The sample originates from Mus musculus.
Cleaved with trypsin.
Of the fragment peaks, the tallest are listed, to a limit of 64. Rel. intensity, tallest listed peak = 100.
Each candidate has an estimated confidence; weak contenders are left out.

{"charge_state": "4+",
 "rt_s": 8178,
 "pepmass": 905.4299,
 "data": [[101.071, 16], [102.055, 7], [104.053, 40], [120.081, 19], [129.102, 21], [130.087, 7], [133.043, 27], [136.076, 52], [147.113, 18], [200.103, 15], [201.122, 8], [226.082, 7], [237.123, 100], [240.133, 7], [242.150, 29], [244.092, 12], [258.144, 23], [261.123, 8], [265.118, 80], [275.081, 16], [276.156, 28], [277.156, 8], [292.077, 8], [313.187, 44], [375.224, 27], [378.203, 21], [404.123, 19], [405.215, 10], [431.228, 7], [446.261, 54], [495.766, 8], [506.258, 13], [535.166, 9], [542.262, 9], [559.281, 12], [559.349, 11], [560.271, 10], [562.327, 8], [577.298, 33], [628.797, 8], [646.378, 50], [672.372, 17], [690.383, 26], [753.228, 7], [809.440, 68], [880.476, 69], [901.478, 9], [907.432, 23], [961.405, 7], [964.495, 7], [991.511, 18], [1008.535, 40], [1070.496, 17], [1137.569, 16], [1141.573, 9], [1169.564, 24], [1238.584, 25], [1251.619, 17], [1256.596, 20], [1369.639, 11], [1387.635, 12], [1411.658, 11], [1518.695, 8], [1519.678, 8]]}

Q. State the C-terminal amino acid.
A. Lysine, symbol K.

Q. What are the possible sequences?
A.
#1 TYLQALPYFDRLDYVSMMC[+57.0215]NEQAYSIAVEK [high]

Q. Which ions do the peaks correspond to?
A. {"101.071": "Q immonium", "102.055": "E immonium", "104.053": "M immonium", "120.081": "F immonium", "129.102": "y1-H2O", "130.087": "y1-NH3", "133.043": "C(cam) immonium", "136.076": "Y immonium", "147.113": "y1", "200.103": "int QA", "201.122": "int SI", "226.082": "int NE-H2O", "237.123": "a2", "242.150": "int LQ", "244.092": "int NE", "258.144": "y2-H2O", "261.123": "int PY", "265.118": "b2", "275.081": "int C[+57.0215]N", "276.156": "y2", "277.156": "int YL", "292.077": "int MC[+57.0215]", "313.187": "int LQA", "375.224": "y3", "378.203": "b3", "404.123": "int C[+57.0215]NE", "405.215": "int YLQ", "446.261": "y4", "495.766": "y9-H2O++", "506.258": "b4", "535.166": "int MC[+57.0215]NE", "559.349": "y5", "560.271": "b5-NH3", "577.298": "b5", "646.378": "y6", "672.372": "b6-H2O", "690.383": "b6", "809.440": "y7", "880.476": "y8", "991.511": "y9-NH3", "1008.535": "y9", "1137.569": "y10", "1251.619": "y11", "1411.658": "y12"}

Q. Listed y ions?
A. y1, y2, y3, y4, y5, y6, y7, y8, y9, y10, y11 and y12.